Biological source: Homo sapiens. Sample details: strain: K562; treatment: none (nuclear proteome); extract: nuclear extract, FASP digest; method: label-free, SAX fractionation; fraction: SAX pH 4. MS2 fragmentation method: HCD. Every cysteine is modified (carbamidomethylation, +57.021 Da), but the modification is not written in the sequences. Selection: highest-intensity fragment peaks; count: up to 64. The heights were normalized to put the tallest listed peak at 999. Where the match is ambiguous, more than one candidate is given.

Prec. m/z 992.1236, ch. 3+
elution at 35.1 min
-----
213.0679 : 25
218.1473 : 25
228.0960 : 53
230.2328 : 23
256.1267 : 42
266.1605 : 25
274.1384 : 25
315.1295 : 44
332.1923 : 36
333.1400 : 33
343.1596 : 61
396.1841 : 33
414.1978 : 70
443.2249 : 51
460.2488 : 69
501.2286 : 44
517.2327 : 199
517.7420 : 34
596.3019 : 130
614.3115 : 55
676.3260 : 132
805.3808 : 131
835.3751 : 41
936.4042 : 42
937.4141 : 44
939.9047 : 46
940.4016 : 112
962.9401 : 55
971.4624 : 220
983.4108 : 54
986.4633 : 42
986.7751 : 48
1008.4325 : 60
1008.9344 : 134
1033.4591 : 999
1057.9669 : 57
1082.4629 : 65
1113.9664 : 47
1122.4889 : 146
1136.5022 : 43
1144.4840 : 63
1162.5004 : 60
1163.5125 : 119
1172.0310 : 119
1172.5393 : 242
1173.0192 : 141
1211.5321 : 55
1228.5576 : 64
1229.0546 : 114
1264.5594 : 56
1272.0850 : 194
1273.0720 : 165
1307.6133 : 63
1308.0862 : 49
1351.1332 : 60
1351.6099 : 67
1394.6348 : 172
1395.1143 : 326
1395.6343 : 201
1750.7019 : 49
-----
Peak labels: 218.1473 y2 +AK, 332.1923 y3 +N, 460.2488 y4 +Q, 676.3260 y6 +TD, 805.3808 y7 +E, 936.4042 y8 +M, 1033.4591 y9 +P, 517.2327 y9^2, 1162.5004 y10 +E, 1750.7019 y15, 939.9047 y16^2 +K, 1008.4325 y17^2 +H, 1057.9669 y18^2 +V, 1122.4889 y19^2 +E, 1172.0310 y20^2 +V, 1228.5576 y21^2 +L, 1272.0850 y22^2 +S, 1307.6133 y23^2 +A, 1351.1332 y24^2 +S, 1394.6348 y25^2 +S, 274.1384 b3 +SVS, 971.4624 b18^2, 443.2249 y4-17, 1144.4840 y10-18, 1113.9664 y19-17^2, 1163.5125 y20-17^2, 256.1267 b3-18, 343.1596 b4-18, 414.1978 b5-18, 501.2286 b6-18, 614.3115 b7-18, 962.9401 b18-17^2, 986.4633 precursor-17^3, 266.1605 internal-HK, 333.1400 internal-SSAS, 937.4141 y8 13C, 1008.9344 y17^2 13C, 1172.5393 y20^2 13C, 1229.0546 y21^2 13C
Top candidate: SVSSASLVEVHKSEENEEPMETDQNAK
Match probability: 99%
Next best: none
Modifications: none; Formula: C121H196N34O51S; Calculated monoisotopic mass: 2973.3509 Da; Precursor mass error: -0.7 ppm; Bonds covered: 19 of 26; Taxon: Homo sapiens; Precursor neutral mass: 2973.349 Da; Residues whose order the peaks leave open: S1-V2, S13-E17, T22-D23, A26-K27